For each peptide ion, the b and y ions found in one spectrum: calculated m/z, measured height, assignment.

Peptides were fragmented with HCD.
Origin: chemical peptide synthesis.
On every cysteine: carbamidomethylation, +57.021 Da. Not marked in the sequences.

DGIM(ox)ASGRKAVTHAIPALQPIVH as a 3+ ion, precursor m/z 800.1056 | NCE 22
156.077 (14) (y1)
706.359 (14) (b14^2)
762.901 (100) (b15^2)
874.515 (43) (y8)

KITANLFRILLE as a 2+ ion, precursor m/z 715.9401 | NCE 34
148.060 (11) (y1)
242.186 (27) (b2)
261.145 (23) (y2)
343.234 (9) (b3)
414.271 (7) (b4)
472.787 (20) (b8^2)
528.314 (2) (b5)
529.329 (25) (b9^2)
585.872 (46) (b10^2)
641.398 (4) (b6)
642.414 (32) (b11^2)
643.414 (12) (y5)
788.466 (2) (b7)
790.482 (23) (y6)
903.566 (14) (y7)
944.568 (4) (b8)
1017.609 (27) (y8)
1057.652 (4) (b9)
1088.646 (27) (y9)
1170.736 (7) (b10)
1189.694 (100) (y10)
1302.778 (20) (y11)

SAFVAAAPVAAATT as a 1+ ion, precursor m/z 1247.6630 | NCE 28
306.145 (5) (b3)
476.250 (9) (b5)
547.287 (45) (b6)
618.325 (65) (b7)
630.346 (100) (y7)
701.383 (23) (y8)
715.377 (12) (b8)
814.446 (19) (b9)
885.483 (21) (b10)
956.520 (28) (b11)
1027.557 (15) (b12)
1128.605 (9) (b13)

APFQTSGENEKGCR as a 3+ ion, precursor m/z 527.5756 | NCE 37
169.097 (56) (b2)
175.119 (17) (y1)
260.637 (7) (y4^2)
316.166 (12) (b3)
325.158 (4) (y5^2)
335.150 (9) (y2)
382.179 (19) (y6^2)
392.171 (100) (y3)
444.224 (5) (b4)
446.701 (6) (y7^2)
475.211 (35) (y8^2)
518.727 (64) (y9^2)
520.266 (63) (y4)
545.272 (1) (b5)
569.251 (94) (y10^2)
633.281 (31) (y11^2)
649.309 (27) (y5)
706.815 (43) (y12^2)
755.341 (4) (y13^2)
763.352 (37) (y6)
818.368 (2) (b8)
892.394 (11) (y7)
932.411 (6) (b9)
949.416 (33) (y8)
1036.448 (43) (y9)
1137.495 (52) (y10)
1265.554 (4) (y11)